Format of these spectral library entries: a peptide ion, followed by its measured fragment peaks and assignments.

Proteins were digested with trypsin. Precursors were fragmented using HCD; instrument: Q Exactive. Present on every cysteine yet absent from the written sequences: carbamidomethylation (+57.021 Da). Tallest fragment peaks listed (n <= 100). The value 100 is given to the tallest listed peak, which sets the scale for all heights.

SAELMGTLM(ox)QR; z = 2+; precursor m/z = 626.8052
87.056 5
94.713 3
101.071 7 immonium Q
102.056 16 immonium E
104.054 7 immonium M
110.072 3
120.081 24
129.103 18
130.087 5
131.082 31 a2
136.076 9
141.066 3 b2-H2O
143.118 4
147.113 10
159.077 70 b2
169.134 4
171.113 3
173.093 3 int. AE-CO
173.129 5
175.119 22 y1
182.045 6
187.144 15 int. TL-CO
197.129 9 int. TL-H2O
199.071 4
201.087 5 int. AE
201.123 9
204.135 6
214.086 25
215.139 14 int. TL
217.137 5 int. LM-CO
228.135 3
229.117 5
231.114 4
243.134 15 int. EL
245.133 4 int. LM
260.126 4 a3
263.070 5
270.108 6 b3-H2O
272.171 3
288.119 92 b3
288.203 5
294.180 4
295.111 6
303.177 7 y2
308.091 3
310.175 4
314.172 5 int. AEL
320.111 3
326.136 6
355.200 3
367.234 3
373.209 10 a4
383.193 7 b4-H2O
398.228 6
401.203 34 b4
417.703 3 y7-H2O++
419.159 5
426.708 6 y7++
439.221 8
450.212 11 y3
456.246 6
460.255 4
496.225 3
499.302 3 y4-CH4SO
504.250 4
514.228 3 b5-H2O
531.290 10
532.236 4
537.268 3
563.298 12 y4
573.817 25
586.300 3
591.977 4
592.309 3
594.801 6
600.350 3 y5-CH4SO
617.784 3
644.376 4
657.368 36 y6-CH4SO
664.346 13 y5
688.390 3
703.356 8 y6-H2O
704.350 4
711.333 3
721.367 100 y6
734.895 3
772.435 4
788.409 25 y7-CH4SO
795.455 5
831.411 7
834.396 6 y7-H2O
852.406 62 y7
887.459 6
888.482 7
889.497 4
901.494 10 y8-CH4SO
958.497 16
965.490 19 y8
990.505 4
1094.528 6 y9
Match probability: 99%

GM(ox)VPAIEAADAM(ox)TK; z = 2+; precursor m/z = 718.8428
113.071 1
120.081 3
124.040 12
125.951 3
126.063 1
129.102 3 y1-H2O
136.076 3
141.066 1 b2-CH4SO
141.102 5 int. PA-CO
147.113 2 y1
155.118 1
169.097 15 int. PA
175.119 3
188.038 21
197.129 1 int. VP
203.121 1
205.064 100 b2
212.140 1
214.119 12
226.119 1
240.134 3 b3-CH4SO
243.135 2 int. IE
244.130 2
248.161 2 y2
254.187 2
261.156 2
265.118 3
268.166 2 int. VPA
276.137 8 a3
282.182 7 int. PAI
293.113 5
304.133 24 b3
320.161 1
327.203 1
355.200 1
357.215 1
362.205 2
394.693 1
395.194 3 y3
406.199 1
411.225 4 int. PAIE
466.233 7 y4
472.221 3 b5
475.290 1
482.261 2 int. PAIEA
483.238 1 y9++
486.241 2
491.246 1
515.749 1
517.266 1
521.312 1 b6-CH4SO
535.280 4 y11-CH4SO++
553.298 2 int. PAIEAA
557.314 3 a6
558.267 2
567.279 52 y11++
572.295 1
572.796 1
581.260 5 y5
584.816 1 y12-CH4SO++
585.307 5 b6
588.301 1 y6-CH4SO
590.330 1
602.303 2
602.808 4
610.333 1
616.813 10 y12++
652.295 9 y6
659.335 3 y7-CH4SO
664.822 1
665.333 1
668.327 3
686.345 1
687.342 1
700.384 2
701.367 1
709.344 2
714.352 2 b7
723.335 13 y7
739.369 1
788.373 19
834.374 2 y8-H2O
852.376 21 y8
886.402 1
901.469 2 y9-CH4SO
965.461 12 y9
972.505 2 y10-CH4SO
1029.469 2
1030.481 3
1036.497 8 y10
1069.554 17 y11-CH4SO
1115.548 2 y11-H2O
1133.551 62 y11
1142.556 1
1143.571 1
1204.616 1
1205.596 1
1232.625 4 y12
Match probability: 99%

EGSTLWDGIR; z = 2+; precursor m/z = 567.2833
84.045 4 immonium E-H2O
86.097 24 immonium L/I
96.874 8
98.097 1
101.071 4
101.947 2
102.055 2 a1
105.066 23
115.087 1
120.081 5
131.082 2
136.076 2
143.082 1
143.118 29
153.066 1
157.134 3
158.092 1 y1-NH3
159.077 3 a2
159.092 3 immonium W
161.092 3
164.034 1
169.061 5 b2-H2O
171.078 5
175.119 11 y1
181.061 10
185.092 1
187.071 3 b2
187.144 3
188.103 3
189.087 2
191.118 3
199.071 7
199.144 4
216.098 72
219.114 1
226.155 1
227.139 4
228.097 3
234.146 1
244.166 5
254.149 2
256.093 4 b3-H2O
269.126 1
270.108 7
272.163 3
287.135 68
287.168 1
295.105 1
311.134 5
311.169 1
321.119 7
329.146 4
339.130 26
345.184 1
345.224 25 y3
350.211 8
355.159 1
357.139 12 b4-H2O
363.177 10
389.183 4
402.247 5
402.717 1
406.208 13
407.205 1
417.178 3
423.746 2
424.220 3
434.202 5
442.227 1
445.278 2
452.213 7
456.241 1
460.251 23 y4
470.225 2 b5-H2O
515.330 4
535.289 1
548.284 1
602.358 4
646.331 66 y5
646.441 1
656.302 2 b6-H2O
695.352 6
696.346 1
699.414 100
699.541 1
745.371 1
759.415 17 y6
804.426 5
816.510 1
841.418 1
843.441 1 y7-NH3
846.482 23
860.463 9 y7
861.450 15
917.520 41
947.482 5
962.489 6
974.411 1
1004.520 1 y9
1034.445 1
Match probability: 99%

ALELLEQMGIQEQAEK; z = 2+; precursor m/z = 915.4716
129.103 8 y1-H2O
130.087 3 y1-NH3
136.076 6
143.118 4
147.113 6 y1
157.134 8 a2
171.113 2
173.129 2
175.119 9
183.149 6
185.129 11 b2
185.165 2
197.128 2
199.181 5
201.123 4
211.145 4
212.104 4
213.087 5
215.139 3
227.175 4
228.135 3
230.114 3
242.150 3
243.133 5
253.093 3
258.108 2
312.155 3
314.172 13 b3
315.170 3
325.188 6
326.171 8
343.198 3
347.194 3 y3
356.221 3 int. LEL
357.179 2
397.246 4
425.242 5
427.256 10 b4
475.254 3 y4
499.186 2
513.320 3
540.343 4 b5
604.295 4 y5
612.273 3
630.286 3
669.374 3
732.353 6 y6
773.890 3
776.379 4
777.396 4
784.368 3
792.869 5
793.368 11
805.370 2
813.869 5
815.366 2
825.411 3
827.884 11
833.411 2
834.421 4
840.401 3
841.881 11
845.439 3 y7
849.401 21
854.394 8
854.893 10
863.404 100
887.444 3
897.445 3
902.459 16 y8
905.950 3
906.432 3
906.966 4 p-NH3++
928.489 3 b8
934.453 4
946.402 2
947.429 3
962.008 4
1000.552 2
1018.485 2
1031.451 4
1033.501 10 y9
1065.535 3
1134.579 2
1144.556 6
1145.596 7
1148.569 2
1156.542 4
1161.553 8 y10
1163.583 6
1189.620 3
1199.669 9
1247.645 4
1255.582 2
1272.595 2 y11-H2O
1273.580 3 y11-NH3
1281.656 4
1290.606 11 y11
1301.568 3
1403.692 5 y12
Match probability: 99%

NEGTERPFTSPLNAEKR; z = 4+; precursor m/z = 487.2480
136.076 50
143.082 19
143.118 33
147.113 12
157.061 9
157.134 26
171.077 10
171.113 8
175.119 25 y1
181.061 7
183.149 8
185.129 18
185.165 9
199.072 10
199.181 12
200.104 9
216.098 23 a2
226.082 11 b2-H2O
228.134 11
232.140 10
235.144 20
244.094 10 b2
244.130 9
244.166 20
249.145 7
271.141 7
276.157 7
302.097 9
303.213 12 y2
309.172 7 y5++
313.187 8
342.177 10
352.185 7
356.146 7
372.697 8
384.225 7
410.240 7
414.241 39 y7++
427.269 10
432.257 8 y3
455.267 14
457.758 13 y8++
458.244 9
459.255 8
461.233 10
461.485 8
462.256 13
478.245 8
478.737 27
478.986 13
503.296 16 y4
515.613 8 y13+++
520.245 16
525.278 51
546.287 11
563.306 16
568.296 22 y15+++
573.301 9 y10-NH3++
579.266 11
580.271 13
589.319 7
598.289 24
600.311 9 y5-NH3
604.337 7
605.313 10
610.373 15
614.976 8
617.338 45 y5
638.363 100
660.356 12
664.357 13
667.307 9
674.345 10
675.343 10
679.825 7
703.363 22
704.378 19
721.373 69
730.427 15 y6
737.437 10
744.393 16
745.390 17
746.382 12
760.400 7
771.375 10
774.428 8
788.425 10
789.388 39
801.406 10
802.421 21
820.442 12
827.477 18 y7
830.371 9
858.415 7
859.474 8
872.403 8
873.397 9
876.419 14
890.422 21
1039.486 8
Match probability: 99%